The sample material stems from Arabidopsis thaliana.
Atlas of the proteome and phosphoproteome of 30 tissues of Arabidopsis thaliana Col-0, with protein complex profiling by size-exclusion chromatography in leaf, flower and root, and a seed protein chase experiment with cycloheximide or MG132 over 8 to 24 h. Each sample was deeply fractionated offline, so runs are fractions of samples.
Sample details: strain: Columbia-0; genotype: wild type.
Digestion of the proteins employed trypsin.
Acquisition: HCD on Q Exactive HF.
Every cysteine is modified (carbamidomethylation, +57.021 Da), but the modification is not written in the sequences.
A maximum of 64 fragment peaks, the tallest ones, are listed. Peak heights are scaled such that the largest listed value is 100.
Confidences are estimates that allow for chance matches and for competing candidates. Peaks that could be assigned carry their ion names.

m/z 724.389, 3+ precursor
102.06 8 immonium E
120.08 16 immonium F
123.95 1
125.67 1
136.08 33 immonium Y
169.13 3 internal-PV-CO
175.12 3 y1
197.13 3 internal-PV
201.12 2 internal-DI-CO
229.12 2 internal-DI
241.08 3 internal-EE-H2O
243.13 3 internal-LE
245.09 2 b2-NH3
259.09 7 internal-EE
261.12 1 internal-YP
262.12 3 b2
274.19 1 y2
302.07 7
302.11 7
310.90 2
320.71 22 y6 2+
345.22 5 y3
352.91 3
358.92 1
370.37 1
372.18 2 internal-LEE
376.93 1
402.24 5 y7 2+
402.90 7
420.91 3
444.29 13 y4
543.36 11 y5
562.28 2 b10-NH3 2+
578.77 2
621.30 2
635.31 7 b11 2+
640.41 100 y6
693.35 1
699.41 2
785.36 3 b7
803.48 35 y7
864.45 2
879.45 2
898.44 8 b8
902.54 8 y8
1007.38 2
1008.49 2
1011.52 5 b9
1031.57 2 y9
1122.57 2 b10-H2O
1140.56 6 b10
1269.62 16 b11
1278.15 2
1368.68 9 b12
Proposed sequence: FNSALHDILEEVYPVVAVR 99%
Mods: none; Monoisotopic mass: 2170.1423 Da; Explained intensity: 87%; Backbone bonds with an ion: 13 of 18; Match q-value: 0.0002; Observed mass: 2170.145 Da; Order not shown by the fragments: F1-N2, S3-D7